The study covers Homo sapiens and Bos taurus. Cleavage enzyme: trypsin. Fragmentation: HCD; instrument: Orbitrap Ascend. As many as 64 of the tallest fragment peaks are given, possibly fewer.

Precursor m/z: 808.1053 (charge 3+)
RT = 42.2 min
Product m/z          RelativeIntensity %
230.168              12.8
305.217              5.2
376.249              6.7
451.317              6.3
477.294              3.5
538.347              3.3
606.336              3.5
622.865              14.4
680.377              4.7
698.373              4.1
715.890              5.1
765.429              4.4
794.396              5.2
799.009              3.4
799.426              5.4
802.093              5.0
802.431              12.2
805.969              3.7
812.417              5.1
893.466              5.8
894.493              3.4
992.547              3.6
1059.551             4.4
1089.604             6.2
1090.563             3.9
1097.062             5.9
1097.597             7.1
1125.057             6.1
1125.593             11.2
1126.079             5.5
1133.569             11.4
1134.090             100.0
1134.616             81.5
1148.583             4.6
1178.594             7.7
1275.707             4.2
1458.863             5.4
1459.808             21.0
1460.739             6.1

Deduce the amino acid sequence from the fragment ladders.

The neutral mass is 2421.294 Da for the 3+ precursor at m/z 808.1053.

y ladder, read from the C-terminal end, beginning with water plus a proton (19.018):
y1 451.317: +432.299 = K(+304.21)
y2 538.347: +87.030 = S
y3 698.373: +160.026 = C(+57.02)
y4 812.417: +114.044 = N
Beyond the last y ion, up to the whole peptide (MH+): 1609.88 = a gap that this step does not resolve

b-ion series, N-terminus onward, starting at 1.007 (a proton):
b1 376.249: +375.242 = A with the terminal +304.21
b2 477.294: +101.045 = T
b3 606.336: +129.042 = E
b5 794.396: +188.060 = a gap that may be G + M, or S + T (this step gives no order)
b6 893.466: +99.070 = V
b7 992.547: +99.081 = V
b9 1178.594: +186.047 = a gap that may be A + D, or E + G (this step gives no order)

Given the precursor mass, the b ion at 1178.594 and the y ion at 812.417 break bonds that are 432.30 apart: K(+304.21)

Combined: [TMTpro]-ATE[188.060 Da]VV[186.047 Da]K[TMTpro]NC[Carbamidomethyl]SK[TMTpro]. These steps give only the mass of each gap.

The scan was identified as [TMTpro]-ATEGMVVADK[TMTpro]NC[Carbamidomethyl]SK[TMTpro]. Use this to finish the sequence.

188.060: GM, 188.062 by calculation
186.047: AD, 186.064 by calculation
Total: 2421.318 Da calculated, 2421.294 Da from the precursor.

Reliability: confident, 99%
Identified fragments: 376.249 [b1] | 451.317 [y1] | 477.294 [b2] | 538.347 [y2] | 606.336 [b3] | 622.865 [y5^2] | 680.377 [y6^2] | 698.373 [y3] | 715.890 [y7^2] | 765.429 [y8^2] | 794.396 [b5] | 802.093 [precursor-18^3] | 802.431 [precursor-17^3] | 805.969 [y9-18^2] | 812.417 [y4] | 893.466 [b6] | 992.547 [b7] | 1178.594 [b9]